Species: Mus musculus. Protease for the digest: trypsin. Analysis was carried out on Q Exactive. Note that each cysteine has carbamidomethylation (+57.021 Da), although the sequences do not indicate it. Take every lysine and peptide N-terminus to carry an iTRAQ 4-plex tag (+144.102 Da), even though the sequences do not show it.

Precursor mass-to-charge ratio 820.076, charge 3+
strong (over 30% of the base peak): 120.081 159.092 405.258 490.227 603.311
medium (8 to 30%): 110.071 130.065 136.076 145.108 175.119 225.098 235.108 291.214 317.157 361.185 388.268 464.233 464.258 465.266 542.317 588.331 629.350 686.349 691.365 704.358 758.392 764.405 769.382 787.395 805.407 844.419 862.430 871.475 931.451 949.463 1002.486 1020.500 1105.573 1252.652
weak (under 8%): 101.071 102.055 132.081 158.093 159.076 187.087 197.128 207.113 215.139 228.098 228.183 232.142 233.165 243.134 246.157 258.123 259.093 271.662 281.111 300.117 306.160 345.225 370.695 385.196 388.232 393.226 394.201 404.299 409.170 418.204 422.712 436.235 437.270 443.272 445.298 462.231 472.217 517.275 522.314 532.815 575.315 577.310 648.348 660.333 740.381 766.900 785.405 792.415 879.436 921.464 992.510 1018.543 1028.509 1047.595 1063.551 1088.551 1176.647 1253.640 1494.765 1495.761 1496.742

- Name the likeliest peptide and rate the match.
  SEEITTGSAWFSFLESHNK (0.99)

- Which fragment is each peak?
  102.06 [E immonium] | 110.07 [H immonium] | 120.08 [F immonium] | 145.11 [tag ion] | 159.08 [TG internal] | 159.09 [W immonium] | 197.13 [IT-H2O internal] | 207.11 [FS-CO internal] | 215.14 [IT internal] | 225.10 [SH internal] | 232.14 [b1] | 235.11 [FS internal] | 243.13 [EI internal] | 258.12 [AW internal] | 259.09 [EE internal] | 271.66 [y3 2+] | 291.21 [y1] | 361.19 [b2] | 370.70 [y5-H2O 2+] | 388.23 [y2-NH3] | 405.26 [y2] | 462.23 [a3] | 472.22 [b3-H2O] | 490.23 [b3] | 542.32 [y3] | 575.32 [a4] | 603.31 [b4] | 629.35 [y4] | 686.35 [b5-H2O] | 704.36 [b5] | 740.38 [y5-H2O] | 758.39 [y5] | 787.40 [b6-H2O] | 805.41 [b6] | 844.42 [b7-H2O] | 862.43 [b7] | 871.48 [y6] | 921.46 [a8] | 931.45 [b8-H2O] | 949.46 [b8] | 1002.49 [b9-H2O] | 1018.54 [y7] | 1020.50 [b9] | 1088.55 [y8-NH3] | 1105.57 [y8] | 1252.65 [y9]

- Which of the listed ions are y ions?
  y1, y2, y3, y4, y5, y6, y7, y8 and y9.